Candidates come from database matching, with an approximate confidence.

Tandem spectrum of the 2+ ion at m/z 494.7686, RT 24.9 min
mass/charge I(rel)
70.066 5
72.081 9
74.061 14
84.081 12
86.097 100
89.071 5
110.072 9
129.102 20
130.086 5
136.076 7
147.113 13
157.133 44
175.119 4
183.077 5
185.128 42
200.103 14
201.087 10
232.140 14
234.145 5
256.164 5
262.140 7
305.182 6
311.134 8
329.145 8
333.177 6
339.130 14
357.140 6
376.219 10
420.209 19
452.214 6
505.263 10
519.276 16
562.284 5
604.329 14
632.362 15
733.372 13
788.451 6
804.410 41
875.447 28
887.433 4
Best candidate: IAAEVEAASK [99%]
Monoisotopic mass: 987.5237 Da | Share of listed intensity explained: 67% | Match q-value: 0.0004 | Protein match: Heat-inducible transcription repressor HrcA (hrcA, A0ABX6EKB0) | Observed mass: 987.523 Da
Assigned peaks: [(72.081, "immonium V"), (84.081, "immonium K-17"), (86.097, "immonium L/I"), (129.102, "y1-18"), (130.086, "y1-17"), (147.113, "y1"), (157.133, "a2"), (183.077, "int. AE-18"), (185.128, "b2"), (201.087, "int. AE"), (234.145, "y2"), (256.164, "b3"), (305.182, "y3"), (376.219, "y4"), (505.263, "y5"), (604.329, "y6"), (733.372, "y7"), (804.410, "y8"), (875.447, "y9")]

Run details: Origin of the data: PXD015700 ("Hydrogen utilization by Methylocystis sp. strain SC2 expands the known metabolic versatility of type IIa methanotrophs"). The sample material stems from Methylocystis hydrogenophila. Cell pellets lysed by sonication in 2% sodium deoxycholate with TCEP at 95 °C, alkylated with iodoacetamide, digested with LysC and trypsin, SDC removed with TFA, C18 desalted; label-free LC-MS/MS on Q Exactive. Proteolysis: trypsin. Spectrometer: Q Exactive.